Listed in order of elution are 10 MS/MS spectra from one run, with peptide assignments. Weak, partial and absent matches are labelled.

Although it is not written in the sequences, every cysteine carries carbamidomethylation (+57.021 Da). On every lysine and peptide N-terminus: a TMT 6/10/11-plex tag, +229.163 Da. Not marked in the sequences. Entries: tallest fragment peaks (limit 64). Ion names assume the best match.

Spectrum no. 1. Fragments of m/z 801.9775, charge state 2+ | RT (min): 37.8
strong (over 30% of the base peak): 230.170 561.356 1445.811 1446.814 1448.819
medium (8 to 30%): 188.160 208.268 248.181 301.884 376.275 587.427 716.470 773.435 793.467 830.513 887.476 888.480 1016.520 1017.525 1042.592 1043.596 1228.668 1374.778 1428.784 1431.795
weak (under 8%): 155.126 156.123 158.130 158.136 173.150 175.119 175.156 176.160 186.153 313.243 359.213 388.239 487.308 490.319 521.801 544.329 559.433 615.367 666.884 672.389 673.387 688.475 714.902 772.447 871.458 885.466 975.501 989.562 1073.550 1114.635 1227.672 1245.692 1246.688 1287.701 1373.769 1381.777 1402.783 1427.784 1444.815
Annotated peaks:
  230.170 tag ion
  376.275 y1+
  490.319 y2+
  521.801 b5++
  544.329 y3-NH3+
  559.433 a1+
  561.356 y3+
  587.427 b1+
  688.475 a2+
  716.470 b2+
  773.435 y5+
  793.467 precursor-NH3++
  830.513 b3+
  887.476 y6+
  1016.520 y7+
  1017.525 y7+ isotope
  1042.592 b5+
  1043.596 b5+ isotope
  1227.672 b7+
First choice: KENPN[Deamidated]ANK
Chance of being right: 99%
Other possibilities: none
Molecular formula: C61[13C]12H122N15[15N]3O21 | Calculated mass: 1601.9346 Da | Intensity explained: 49% | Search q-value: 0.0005 | Protein match: Myosin-6 (Myh6, Q02566) | Order not shown by the fragments: P4-N5

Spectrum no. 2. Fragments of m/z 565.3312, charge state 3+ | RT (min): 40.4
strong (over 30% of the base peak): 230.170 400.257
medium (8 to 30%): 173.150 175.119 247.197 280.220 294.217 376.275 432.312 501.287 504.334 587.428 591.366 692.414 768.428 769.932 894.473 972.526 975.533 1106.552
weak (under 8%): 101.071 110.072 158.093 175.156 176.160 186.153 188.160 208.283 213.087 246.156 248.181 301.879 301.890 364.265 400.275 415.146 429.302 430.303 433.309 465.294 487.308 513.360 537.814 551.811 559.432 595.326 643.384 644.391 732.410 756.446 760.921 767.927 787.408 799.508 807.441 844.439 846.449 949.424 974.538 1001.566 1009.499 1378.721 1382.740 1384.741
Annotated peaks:
  101.071 Imm-Q
  213.087 internal PD
  230.170 tag ion
  294.217 b1++
  376.275 y1+
  400.257 b3++
  415.146 internal PDSD
  487.308 y2-NH3+
  501.287 b5++
  504.334 y2+
  551.811 b6++
  559.432 a1+
  587.428 b1+
  591.366 y3+
  595.326 b7++
  692.414 y4+
  799.508 b3+
  807.441 y5+
  894.473 y6+
  1001.566 b5+
  1009.499 y7+
  1106.552 y8+
First choice: KPDSDTSQK isolated at M+1
Chance of being right: 99%
Other possibilities: none
Molecular formula: C64[13C]12H128N15[15N]3O24 | Calculated mass: 1691.9662 Da | Intensity explained: 58% | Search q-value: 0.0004 | Order not shown by the fragments: none

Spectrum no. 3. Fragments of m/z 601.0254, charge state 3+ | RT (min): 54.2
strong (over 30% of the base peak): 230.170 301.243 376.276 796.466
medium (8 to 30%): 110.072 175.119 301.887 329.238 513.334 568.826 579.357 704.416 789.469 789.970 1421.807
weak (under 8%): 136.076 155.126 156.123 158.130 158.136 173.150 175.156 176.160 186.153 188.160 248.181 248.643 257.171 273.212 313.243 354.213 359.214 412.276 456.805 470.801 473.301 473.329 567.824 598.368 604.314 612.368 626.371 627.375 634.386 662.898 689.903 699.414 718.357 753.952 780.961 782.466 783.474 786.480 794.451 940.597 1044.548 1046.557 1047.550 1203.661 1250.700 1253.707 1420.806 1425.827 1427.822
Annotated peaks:
  110.072 Imm-H
  230.170 tag ion
  257.171 y2++
  301.243 a1+
  329.238 b1+
  376.276 y1+
  412.276 b2-CH4SO+
  513.334 y2+
  579.357 precursor-CH4SO+++
  634.386 y7++
  662.898 y8++
  699.414 y3+
  796.466 y4+
  940.597 b6-CH4SO+
First choice: VM[Oxidation]GGGKPWHK isolated at M+1
Chance of being right: 99%
Other possibilities: none
Molecular formula: C74[13C]12H137N18[15N]3O18S | Calculated mass: 1799.0485 Da | Intensity explained: 55% | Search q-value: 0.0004 | Protein match: Cysteine and glycine-rich protein 3 (Csrp3, P50462) | Order not shown by the fragments: G4-K6

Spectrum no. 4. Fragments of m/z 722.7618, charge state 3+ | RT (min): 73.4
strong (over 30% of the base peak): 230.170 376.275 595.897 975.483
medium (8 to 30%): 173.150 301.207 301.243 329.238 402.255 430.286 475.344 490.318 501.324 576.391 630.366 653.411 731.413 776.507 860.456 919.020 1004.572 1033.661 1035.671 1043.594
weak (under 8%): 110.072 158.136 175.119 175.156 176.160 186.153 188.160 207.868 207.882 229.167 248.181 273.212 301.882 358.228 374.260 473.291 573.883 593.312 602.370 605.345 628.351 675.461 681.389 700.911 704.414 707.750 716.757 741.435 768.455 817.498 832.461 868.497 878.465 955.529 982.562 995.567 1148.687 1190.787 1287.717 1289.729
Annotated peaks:
  230.170 tag ion
  301.243 a1+
  329.238 b1+
  376.275 y1+
  430.286 b2+
  475.344 y2+
  501.324 b3+
  576.391 y3+
  595.897 y7++
  602.370 a4+
  630.366 b4+
  653.411 y8++
  675.461 y4+
  716.757 precursor-NH3+++
  731.413 b5+
  768.455 y10++
  776.507 y5+
  832.461 a6+
  860.456 b6+
  868.497 y12++
  919.020 y13++
  975.483 b7+
  1190.787 y7+
First choice: VTAETEN[Deamidated]GKTVTVK isolated at M+1
Chance of being right: 90%
Other possibilities: none
Molecular formula: C86[13C]12H168N19[15N]3O31 | Calculated mass: 2164.2559 Da | Intensity explained: 63% | Protein match: Myosin-7 (Myh7, Q91Z83) | Order not shown by the fragments: G8-K9

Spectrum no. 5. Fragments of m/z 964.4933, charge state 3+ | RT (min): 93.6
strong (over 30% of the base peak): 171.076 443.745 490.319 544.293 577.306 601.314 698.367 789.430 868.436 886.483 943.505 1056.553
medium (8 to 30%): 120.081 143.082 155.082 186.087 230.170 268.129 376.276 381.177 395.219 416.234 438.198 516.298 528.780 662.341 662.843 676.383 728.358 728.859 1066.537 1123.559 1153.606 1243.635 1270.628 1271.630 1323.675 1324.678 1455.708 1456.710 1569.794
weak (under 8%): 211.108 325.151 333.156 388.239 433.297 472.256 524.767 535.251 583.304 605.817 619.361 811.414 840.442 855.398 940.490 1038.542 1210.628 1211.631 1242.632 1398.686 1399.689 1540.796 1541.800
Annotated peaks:
  120.081 Imm-F
  143.082 internal P[Oxidation]G-CO
  155.082 internal GP
  171.076 internal P[Oxidation]G
  186.087 internal QG
  211.108 internal PP[Oxidation]
  230.170 tag ion
  268.129 internal GPP[Oxidation]
  325.151 internal GPP[Oxidation]G
  333.156 internal GFQ
  376.276 y1+
  381.177 internal P[Oxidation]GPP[Oxidation]
  388.239 a2+
  395.219 y6++
  416.234 b2+
  433.297 y2+
  438.198 internal P[Oxidation]GPP[Oxidation]G
  443.745 y7++
  472.256 y8++
  490.319 y3+
  516.298 a3+
  528.780 y9++
  535.251 internal P[Oxidation]GPP[Oxidation]GP
  544.293 b3+
  577.306 y10++
  583.304 b4-H2O+
  601.314 b4+
  605.817 y11++
  619.361 y4+
  662.341 y12++
  662.843 y12++ isotope
  676.383 y5+
  698.367 b5+
  789.430 y6+
  811.414 b6+
  840.442 a7+
  868.436 b7+
  886.483 y7+
  943.505 y8+
  1038.542 y9-H2O+
  1056.553 y9+
  1066.537 b9+
  1123.559 b10+
  1153.606 y10+
  1210.628 y11+
  1211.631 y11+ isotope
  1242.632 a11+
  1243.635 a11+ isotope
  1270.628 b11+
  1271.630 b11+ isotope
  1323.675 y12+
  1324.678 y12+ isotope
  1398.686 b12+
  1399.689 b12+ isotope
  1455.708 b13+
  1456.710 b13+ isotope
First choice: GEQGPP[Oxidation]GPTGFQGLP[Oxidation]GPP[Oxidation]GPP[Oxidation]GEGGK
Chance of being right: 75%
Other possibilities: none of these, 25%

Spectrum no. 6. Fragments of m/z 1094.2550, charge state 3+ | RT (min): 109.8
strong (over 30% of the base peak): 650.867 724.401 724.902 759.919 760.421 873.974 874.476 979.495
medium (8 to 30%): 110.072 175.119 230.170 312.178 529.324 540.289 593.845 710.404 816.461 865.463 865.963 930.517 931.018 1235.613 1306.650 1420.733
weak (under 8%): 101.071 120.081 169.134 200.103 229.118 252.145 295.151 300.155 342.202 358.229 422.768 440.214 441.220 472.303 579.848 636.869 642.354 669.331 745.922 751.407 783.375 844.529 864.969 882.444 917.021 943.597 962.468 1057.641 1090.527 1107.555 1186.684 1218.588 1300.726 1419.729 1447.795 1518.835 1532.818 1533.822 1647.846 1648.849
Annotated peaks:
  101.071 Imm-Q
  110.072 Imm-H
  120.081 Imm-F
  175.119 y1+
  200.103 internal AQ
  229.118 internal EV
  230.170 tag ion
  295.151 y2-NH3+
  300.155 internal AID
  312.178 y2+
  342.202 internal IDL
  358.229 b1+
  422.768 b3++
  440.214 internal PVNE
  441.220 y3+
  472.303 b4++
  529.324 b5++
  540.289 y4+
  593.845 b6++
  642.354 b7-NH3++
  650.867 b7++
  669.331 y5+
  724.401 b8++
  724.902 b8++ isotope
  751.407 b9-NH3++
  759.919 b9++
  760.421 b9++ isotope
  783.375 y6+
  816.461 b10++
  844.529 b3+
  864.969 b11-H2O++
  865.463 b11-NH3++
  865.963 b11-NH3++ isotope
  873.974 b11++
  874.476 b11++ isotope
  882.444 y7+
  930.517 b12++
  931.018 b12++ isotope
  943.597 b4+
  962.468 y8-NH3+
  979.495 y8+
  1057.641 b5+
  1090.527 y9-NH3+
  1107.555 y9+
  1186.684 b6+
  1218.588 y10-NH3+
  1235.613 y10+
  1300.726 b7+
  1306.650 y11+
  1419.729 y12+
  1420.733 y12+ isotope
  1447.795 b8+
  1518.835 b9+
  1532.818 y13+
  1533.822 y13+ isotope
  1647.846 y14+
  1648.849 y14+ isotope
First choice: QKEVNENFAIDLIAQQPVNEVEHR isolated at M+2
Chance of being right: 99%
Other possibilities: none
Molecular formula: C138[13C]8H234N38[15N]2O45 | Calculated mass: 3277.7461 Da | Intensity explained: 94% | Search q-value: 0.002 | Protein match: NADH dehydrogenase [ubiquinone] iron-sulfur protein 6, mitochondrial (Ndufs6, P52503) | Order not shown by the fragments: K2-E3

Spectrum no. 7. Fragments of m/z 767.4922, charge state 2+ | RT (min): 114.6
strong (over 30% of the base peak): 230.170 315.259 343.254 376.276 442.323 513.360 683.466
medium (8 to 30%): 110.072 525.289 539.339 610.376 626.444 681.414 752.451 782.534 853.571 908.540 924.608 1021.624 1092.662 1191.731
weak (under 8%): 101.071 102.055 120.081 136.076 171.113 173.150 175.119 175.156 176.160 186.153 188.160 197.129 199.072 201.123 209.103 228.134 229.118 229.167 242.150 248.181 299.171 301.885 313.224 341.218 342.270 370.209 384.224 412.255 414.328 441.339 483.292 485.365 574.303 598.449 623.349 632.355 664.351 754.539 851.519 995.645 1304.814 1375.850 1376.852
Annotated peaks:
  136.076 Imm-Y
  171.113 internal VA
  228.134 internal GVA
  230.170 tag ion
  242.150 internal ALG
  299.171 internal GVAA
  315.259 a1+
  341.218 internal VALG
  343.254 b1+
  376.276 y1+
  414.328 a2+
  442.323 b2+
  485.365 a3+
  513.360 b3+
  539.339 y2+
  598.449 a4+
  610.376 y3+
  626.444 b4+
  681.414 y4+
  683.466 b5+
  752.451 y5+
  754.539 a6+
  782.534 b6+
  851.519 y6+
  853.571 b7+
  908.540 y7+
  924.608 b8+
  995.645 b9+
  1021.624 y8+
  1092.662 y9+
  1191.731 y10+
First choice: IVALGVAAAYK
Chance of being right: 99%
Other possibilities: none
Molecular formula: C67[13C]8H126N14[15N]2O17 | Calculated mass: 1532.9696 Da | Intensity explained: 83% | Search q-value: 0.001 | Protein match: Cytochrome c oxidase subunit 6C (Cox6c, Q9CPQ1) | Order not shown by the fragments: none

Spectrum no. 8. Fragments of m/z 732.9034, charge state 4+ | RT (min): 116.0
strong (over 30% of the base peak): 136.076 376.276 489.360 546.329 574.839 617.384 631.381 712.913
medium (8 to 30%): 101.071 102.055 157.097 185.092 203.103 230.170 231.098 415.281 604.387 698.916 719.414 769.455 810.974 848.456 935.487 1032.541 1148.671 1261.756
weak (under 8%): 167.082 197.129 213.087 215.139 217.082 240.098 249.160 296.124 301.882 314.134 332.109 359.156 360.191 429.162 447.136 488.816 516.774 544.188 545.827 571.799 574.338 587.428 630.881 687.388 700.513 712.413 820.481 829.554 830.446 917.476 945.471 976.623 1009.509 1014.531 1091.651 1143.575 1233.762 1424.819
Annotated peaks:
  101.071 Imm-Q
  102.055 Imm-E
  136.076 Imm-Y
  157.097 internal PS-CO
  167.082 internal PS-H2O
  185.092 internal PS
  197.129 internal IT-H2O
  203.103 internal TE-CO
  213.087 internal TE-H2O
  215.139 internal IT
  217.082 internal SE
  230.170 tag ion
  231.098 internal TE
  296.124 internal PSE-H2O
  314.134 internal PSE
  332.109 internal SED
  359.156 internal TEQ
  376.276 y1+
  415.281 b3++
  429.162 internal PSED
  447.136 internal SEDD
  488.816 b4++
  489.360 y2+
  516.774 y7++
  544.188 internal PSEDD
  546.329 b5++
  571.799 y8-H2O++
  574.839 b6++
  587.428 b1+
  604.387 y3+
  631.381 b7++
  700.513 b2+
  712.913 b8++
  719.414 y4+
  769.455 b9++
  810.974 b10-H2O++
  829.554 b3+
  830.446 y5-H2O+
  848.456 y5+
  917.476 y6-H2O+
  935.487 y6+
  976.623 b4+
  1014.531 y7-H2O+
  1032.541 y7+
  1091.651 b5+
  1143.575 y8-NH3+
  1148.671 b6+
  1233.762 a7+
  1261.756 b7+
  1424.819 b8+
First choice: KLEFDGLYITEQPSEDDIK isolated at M+1
Chance of being right: 99%
Other possibilities: none
Molecular formula: C124[13C]12H214N25[15N]3O42 | Calculated mass: 2926.5784 Da | Intensity explained: 87% | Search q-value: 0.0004 | Order not shown by the fragments: T10-Q12

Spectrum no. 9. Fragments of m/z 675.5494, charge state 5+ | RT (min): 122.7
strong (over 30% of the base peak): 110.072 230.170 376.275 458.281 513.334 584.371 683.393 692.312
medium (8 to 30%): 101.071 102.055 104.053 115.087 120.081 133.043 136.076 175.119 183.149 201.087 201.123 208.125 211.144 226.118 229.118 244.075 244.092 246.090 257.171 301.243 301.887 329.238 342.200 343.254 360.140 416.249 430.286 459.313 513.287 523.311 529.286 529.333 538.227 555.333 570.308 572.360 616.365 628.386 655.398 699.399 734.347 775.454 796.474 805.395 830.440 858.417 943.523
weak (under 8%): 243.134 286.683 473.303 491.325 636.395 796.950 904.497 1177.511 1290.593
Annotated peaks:
  101.071 Imm-Q
  102.055 Imm-E
  104.053 Imm-M
  110.072 Imm-H
  201.087 internal AE
  201.123 internal DL-CO
  226.118 internal PQ
  229.118 internal DL
  230.170 tag ion
  246.090 internal MN
  257.171 y2++
  301.243 a1+
  329.238 b1+
  342.200 internal LDL
  376.275 y1+
  430.286 a2+
  458.281 b2+
  513.334 y2+
  529.286 y7++
  555.333 b3+
  584.371 y3+
  655.398 a4+
  683.393 b4+
  699.399 y4+
  796.474 b5+
  830.440 y5+
  943.523 y6+
First choice: VEPQLAEDQ[Deamidated]PVHGDLDLVMNLMDAHK
Chance of being right: 55%
Other possibilities: VEPQLAEDQPVHGDLDLVMN[Deamidated]LMDAHK, 30%; VEPQLAEDQPVHGDLDLVMNLMDAHK isolated at M+1, 5%
Protein match: Microtubule-actin cross-linking factor 1, isoforms 6/7 (Macf1, Q69ZZ9)

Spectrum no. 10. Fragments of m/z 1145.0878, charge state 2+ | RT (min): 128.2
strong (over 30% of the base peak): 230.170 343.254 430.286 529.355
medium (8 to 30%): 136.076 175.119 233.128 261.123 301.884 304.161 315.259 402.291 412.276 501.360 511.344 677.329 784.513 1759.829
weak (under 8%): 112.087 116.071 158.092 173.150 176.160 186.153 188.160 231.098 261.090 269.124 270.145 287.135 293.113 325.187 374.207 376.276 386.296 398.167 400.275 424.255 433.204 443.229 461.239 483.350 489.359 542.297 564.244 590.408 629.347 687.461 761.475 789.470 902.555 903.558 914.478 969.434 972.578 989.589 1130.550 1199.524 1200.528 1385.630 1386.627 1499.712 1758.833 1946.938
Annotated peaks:
  112.087 Imm-R-NH3
  136.076 Imm-Y
  158.092 y1-NH3+
  175.119 y1+
  230.170 tag ion
  231.098 internal TE
  233.128 internal PY-CO
  261.090 internal ME
  261.123 internal PY
  287.135 y2-NH3+
  293.113 internal EY
  304.161 y2+
  315.259 a1+
  343.254 b1+
  374.207 internal PYL
  402.291 a2+
  412.276 b2-H2O+
  430.286 b2+
  433.204 y3+
  461.239 internal PYLS
  501.360 a3+
  511.344 b3-H2O+
  529.355 b3+
  564.244 y4+
  677.329 y5+
  761.475 a5+
  789.470 b5+
  902.555 b6+
  903.558 b6+ isotope
  969.434 y7+
  989.589 b7+
  1199.524 y9+
  1200.528 y9+ isotope
  1385.630 y11+
  1386.627 y11+ isotope
  1758.833 y14+
  1759.829 y14+ isotope
First choice: LSVPYLSVTEYEIMEER isolated at M+2
Chance of being right: 90%
Other possibilities: none
Molecular formula: C100[13C]4H164N21[15N]O33S | Calculated mass: 2286.1656 Da | Intensity explained: 82% | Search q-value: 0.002 | Order not shown by the fragments: P4-Y5, T9-E10, Y11-E12

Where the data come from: The sample was obtained from Mus musculus. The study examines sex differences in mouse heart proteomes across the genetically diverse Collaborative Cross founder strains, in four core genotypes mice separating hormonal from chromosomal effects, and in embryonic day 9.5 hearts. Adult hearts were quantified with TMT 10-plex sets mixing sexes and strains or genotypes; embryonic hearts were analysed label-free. Hearts lysed with or without subcellular fractionation, reduced (TCEP), alkylated (CAM), methanol/chloroform precipitated, trypsin digested, TMT 10-plex labelled (adult) or label-free (e9.5), StageTip or high-pH reversed-phase fractionated into 10 fractions, LC-MS/MS on Q Exactive HF. Digestion: trypsin. Precursors were fragmented using HCD; instrument: Q Exactive HF.